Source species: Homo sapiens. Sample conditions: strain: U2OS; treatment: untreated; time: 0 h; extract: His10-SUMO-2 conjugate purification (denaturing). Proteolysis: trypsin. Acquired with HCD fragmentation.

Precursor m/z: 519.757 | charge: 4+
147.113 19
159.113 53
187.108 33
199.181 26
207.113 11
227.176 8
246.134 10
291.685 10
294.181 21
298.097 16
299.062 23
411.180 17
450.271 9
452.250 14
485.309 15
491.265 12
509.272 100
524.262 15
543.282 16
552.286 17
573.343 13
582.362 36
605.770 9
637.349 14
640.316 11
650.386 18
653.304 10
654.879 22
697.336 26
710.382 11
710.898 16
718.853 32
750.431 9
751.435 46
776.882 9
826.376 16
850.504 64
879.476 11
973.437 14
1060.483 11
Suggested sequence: LLC(+57.02)HLIEHSFEGMGGTFK (prob. 0.99)
Modifications: carbamidomethylation on C3 | Molecular formula: C93H142N24O26S2 | Calculated mass: 2074.9969 Da | Explained intensity: 53% | Protein: Zinc finger protein 423 (ZNF423, Q2M1K9) | Observed mass: 2074.999 Da | Order taken from the database: C3-H4, G15-T16
Ions assigned: 147.113 (y1), 294.181 (y2), 452.250 (y4), 509.272 (y5), 640.316 (y6), 697.336 (y7), 826.376 (y8), 973.437 (y9), 1060.483 (y10), 776.882 (y14^2), 227.176 (b2), 524.262 (b4), 637.349 (b5), 750.431 (b6), 879.476 (b7), 552.286 (b9^2), 718.853 (b12^2), 491.265 (y5-H2O), 246.134 (y5-H2O^2), 543.282 (b9-H2O^2), 199.181 (a2), 298.097 (int. C(+57.02)H), 411.180 (int. LC(+57.02)H)